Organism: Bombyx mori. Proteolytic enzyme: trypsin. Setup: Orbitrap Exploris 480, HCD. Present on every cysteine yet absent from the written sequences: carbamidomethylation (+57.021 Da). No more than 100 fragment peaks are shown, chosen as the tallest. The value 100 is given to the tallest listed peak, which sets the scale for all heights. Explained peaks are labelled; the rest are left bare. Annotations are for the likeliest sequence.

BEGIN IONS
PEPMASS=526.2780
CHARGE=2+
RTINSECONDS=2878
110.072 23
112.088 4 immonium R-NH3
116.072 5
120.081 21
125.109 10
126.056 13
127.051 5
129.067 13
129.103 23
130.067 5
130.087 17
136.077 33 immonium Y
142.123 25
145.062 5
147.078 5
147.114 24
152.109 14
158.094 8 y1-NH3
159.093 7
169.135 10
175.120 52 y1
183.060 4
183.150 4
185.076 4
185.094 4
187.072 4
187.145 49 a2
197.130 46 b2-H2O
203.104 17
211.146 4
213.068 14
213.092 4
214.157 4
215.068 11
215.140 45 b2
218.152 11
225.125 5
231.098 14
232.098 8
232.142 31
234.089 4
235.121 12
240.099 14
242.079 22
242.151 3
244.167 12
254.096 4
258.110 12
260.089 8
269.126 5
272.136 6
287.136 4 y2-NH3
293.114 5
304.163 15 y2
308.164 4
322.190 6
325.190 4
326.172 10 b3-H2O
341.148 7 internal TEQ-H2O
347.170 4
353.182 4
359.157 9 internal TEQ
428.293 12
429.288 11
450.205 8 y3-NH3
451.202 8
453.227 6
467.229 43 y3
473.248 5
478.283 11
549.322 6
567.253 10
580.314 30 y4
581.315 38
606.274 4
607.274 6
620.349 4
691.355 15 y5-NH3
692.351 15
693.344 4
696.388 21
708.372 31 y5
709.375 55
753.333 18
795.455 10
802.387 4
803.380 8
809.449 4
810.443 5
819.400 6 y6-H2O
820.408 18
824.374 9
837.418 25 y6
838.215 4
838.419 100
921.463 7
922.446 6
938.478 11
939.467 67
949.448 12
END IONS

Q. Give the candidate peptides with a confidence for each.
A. LTEQIYER (prob. 0.99)